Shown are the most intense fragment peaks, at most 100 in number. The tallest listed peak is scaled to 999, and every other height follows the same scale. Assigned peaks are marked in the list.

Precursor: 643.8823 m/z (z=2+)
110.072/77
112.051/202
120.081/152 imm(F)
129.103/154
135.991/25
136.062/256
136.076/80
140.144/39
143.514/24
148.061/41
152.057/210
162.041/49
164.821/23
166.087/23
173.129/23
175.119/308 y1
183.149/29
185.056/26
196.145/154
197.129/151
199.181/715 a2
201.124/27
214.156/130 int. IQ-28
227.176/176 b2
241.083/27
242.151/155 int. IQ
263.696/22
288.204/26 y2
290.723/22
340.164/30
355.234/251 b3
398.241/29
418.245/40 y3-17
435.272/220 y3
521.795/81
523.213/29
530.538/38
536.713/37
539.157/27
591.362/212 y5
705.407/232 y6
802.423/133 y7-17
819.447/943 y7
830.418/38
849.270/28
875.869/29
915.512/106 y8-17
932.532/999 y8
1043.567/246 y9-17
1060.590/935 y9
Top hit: LIQINNGVFIR
Match confidence: 99%
Modified residues: none | Chemical formula: C59H99N17O15 | Calculated mass: 1285.7507 Da | Share of listed intensity explained: 74% | Bond coverage: 8 of 10 | Protein match: Large ribosomal subunit protein uL30 (A0A913YHM2) | Taxon: Exaiptasia diaphana | Precursor neutral mass: 1285.750 Da | Stretches of unproven order: G7-V8

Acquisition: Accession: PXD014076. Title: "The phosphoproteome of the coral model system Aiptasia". The sample analysed here came from Exaiptasia diaphana. Experimental condition: material: whole anemones; extract: TiO2 phosphopeptide enrichment after high pH fractionation. Proteins were subjected to digestion with trypsin. Fragment peaks have been charge-reduced to 1+ wherever their charge could be determined.